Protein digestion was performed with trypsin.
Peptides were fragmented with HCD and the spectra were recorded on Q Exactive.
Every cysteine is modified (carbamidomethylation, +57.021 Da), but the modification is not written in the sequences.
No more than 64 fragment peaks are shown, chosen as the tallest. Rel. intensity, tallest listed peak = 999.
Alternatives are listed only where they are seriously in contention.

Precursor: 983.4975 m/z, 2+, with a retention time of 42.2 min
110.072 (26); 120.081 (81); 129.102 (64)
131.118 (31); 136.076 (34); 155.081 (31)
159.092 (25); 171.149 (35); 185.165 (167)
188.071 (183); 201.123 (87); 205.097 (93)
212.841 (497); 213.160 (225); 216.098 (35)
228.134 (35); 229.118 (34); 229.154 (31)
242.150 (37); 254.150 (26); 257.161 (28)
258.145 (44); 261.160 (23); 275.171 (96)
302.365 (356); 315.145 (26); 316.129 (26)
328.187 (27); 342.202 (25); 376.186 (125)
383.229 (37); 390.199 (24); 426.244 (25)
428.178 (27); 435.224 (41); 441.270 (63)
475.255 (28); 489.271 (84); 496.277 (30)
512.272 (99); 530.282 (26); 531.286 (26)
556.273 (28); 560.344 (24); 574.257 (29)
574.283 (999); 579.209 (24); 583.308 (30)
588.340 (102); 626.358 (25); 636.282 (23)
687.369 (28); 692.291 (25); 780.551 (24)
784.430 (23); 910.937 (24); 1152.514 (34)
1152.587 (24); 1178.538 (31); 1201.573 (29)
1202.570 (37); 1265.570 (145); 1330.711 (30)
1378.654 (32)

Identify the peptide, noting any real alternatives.
LVLDFISTDM(+15.99)QIPSDQK - confident

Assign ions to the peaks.
275.17 y2+, 390.20 y3+, 574.28 y5+, 687.37 y6+, 1178.54 y10+, 1265.57 y11+, 1378.65 y12+, 213.16 b2+, 441.27 b4+, 588.34 b5+, 129.10 y1-H2O+, 257.16 y2-H2O+, 258.15 y2-NH3+, 556.27 y5-H2O+, 1201.57 y11-CH4SO+, 185.17 a2+, 560.34 a5+, 201.12 internal-IS, 229.12 internal-LD, 242.15 internal-QI, 261.16 internal-FI, 328.19 internal-VLD, 376.19 internal-LDF, 428.18 internal-PSDQ, 475.26 internal-VLDF, 489.27 internal-LDFI, 120.08 imm F, 1202.57 y11-CH4SO+ isotope

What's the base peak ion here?
m/z 574.283 represents y5+, namely the last 5 residues (PSDQK), charge 1+.

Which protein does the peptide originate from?
Type IV pilus assembly protein PilQ (pilQ, A0A378K6J3), residues 63 to 79 (shared; other genes: 2).

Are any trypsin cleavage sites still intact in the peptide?
No missed cleavages.

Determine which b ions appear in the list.
b2, b4 and b5.